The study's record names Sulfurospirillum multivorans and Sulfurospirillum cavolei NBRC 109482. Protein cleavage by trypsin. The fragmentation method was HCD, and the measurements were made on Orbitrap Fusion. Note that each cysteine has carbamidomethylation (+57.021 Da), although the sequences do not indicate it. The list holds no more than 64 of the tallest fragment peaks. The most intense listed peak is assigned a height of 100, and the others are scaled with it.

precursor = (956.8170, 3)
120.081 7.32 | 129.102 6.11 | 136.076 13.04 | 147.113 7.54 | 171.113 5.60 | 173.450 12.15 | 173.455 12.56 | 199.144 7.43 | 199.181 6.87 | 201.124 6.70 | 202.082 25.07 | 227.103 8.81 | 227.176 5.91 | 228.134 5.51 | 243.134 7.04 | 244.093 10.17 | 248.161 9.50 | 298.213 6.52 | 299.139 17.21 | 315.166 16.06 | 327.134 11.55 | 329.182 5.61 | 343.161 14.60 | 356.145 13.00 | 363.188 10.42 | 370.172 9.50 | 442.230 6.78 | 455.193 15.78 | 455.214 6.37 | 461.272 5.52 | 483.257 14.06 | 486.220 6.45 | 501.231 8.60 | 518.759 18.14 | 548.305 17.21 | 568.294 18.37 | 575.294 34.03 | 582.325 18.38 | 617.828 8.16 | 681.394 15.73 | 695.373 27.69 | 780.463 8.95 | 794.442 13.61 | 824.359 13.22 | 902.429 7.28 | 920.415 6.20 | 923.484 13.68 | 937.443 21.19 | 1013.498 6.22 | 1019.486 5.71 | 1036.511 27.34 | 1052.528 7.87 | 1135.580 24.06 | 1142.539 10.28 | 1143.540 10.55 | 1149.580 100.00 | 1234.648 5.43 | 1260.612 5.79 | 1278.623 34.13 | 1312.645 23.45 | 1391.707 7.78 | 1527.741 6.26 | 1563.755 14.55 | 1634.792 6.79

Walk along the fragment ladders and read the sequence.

A neutral mass of 2867.429 Da follows from the precursor at m/z 956.8170 with charge 3+.

In the y series, reading runs from the C-terminus and begins at water plus a proton (19.018):
y1 147.113: +128.095 = K
y2 248.161: +101.048 = T
y4 461.272: +213.111 = a gap (could be G + R, or N + V, in either order)
y5 548.305: +87.033 = S
y6 695.373: +147.068 = F
y7 794.442: +99.069 = V
y8 923.484: +129.042 = E
y9 1052.528: +129.044 = E
y10 1149.580: +97.052 = P
y11 1278.623: +129.043 = E
y12 1391.707: +113.084 = L/I
y14 1563.755: +172.048 = a gap (could be D + G, in either order)
y15 1634.792: +71.037 = A
Last y ion to MH+: 1233.64 = a gap, not read here

Stepping through the b ions from the N-terminus, beginning from a proton (1.007):
b2 327.134: +326.127 = possibly Y + Y
b3 455.193: +128.059 = Q
b 824.359: +369.166 = a gap, not read here
b 937.443: +113.084 = L/I
b 1036.511: +99.068 = V
b 1135.580: +99.069 = V
b 1234.648: +99.068 = V

Partial sequence: (326.127 Da)Q(369.166 Da)LVVVA(172.048 Da)LEPEEVFS(213.111 Da)TK. I and L are not distinguished.

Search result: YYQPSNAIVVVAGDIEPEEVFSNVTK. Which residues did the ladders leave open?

326.127 Da is YY, whose residues add up to 326.127.
369.166 Da is PSNA, whose residues add up to 369.165.
172.048 Da is GD, whose residues add up to 172.048.
213.111 Da is NV, whose residues add up to 213.111.
Peptide mass: 2867.423 Da (calculated).

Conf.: 99%
Assignments: 120.081 [imm F], 129.102 [y1-H2O], 136.076 [imm Y], 147.113 [y1], 171.113 [internal VA], 199.144 [internal VV], 201.124 [internal VT], 227.103 [internal EP], 228.134 [internal VAG], 243.134 [internal IE], 244.093 [internal AGD], 248.161 [y2], 298.213 [internal VVV], 299.139 [a2], 327.134 [b2], 343.161 [internal VAGD], 356.145 [internal EPE], 370.172 [internal PSNA], 455.193 [b3], 455.214 [internal DIEP], 461.272 [y4], 483.257 [internal PSNAI], 548.305 [y5], 575.294 [y10^2+], 582.325 [internal PSNAIV], 695.373 [y6], 794.442 [y7], 824.359 [b7], 920.415 [b8-NH3], 923.484 [y8], 937.443 [b8], 1019.486 [b9-NH3], 1036.511 [b9], 1052.528 [y9], 1135.580 [b10], 1149.580 [y10], 1234.648 [b11], 1260.612 [y11-H2O], 1278.623 [y11], 1391.707 [y12], 1563.755 [y14], 1634.792 [y15]
Probable second peptide in the scan: SNLADVGIEFEQFVSEK (2+), giving 202.082 [b2], 315.166 [b3], 363.188 [y3], 501.231 [b5], 1013.498 [y8], 1142.539 [y9], 1312.645 [y11]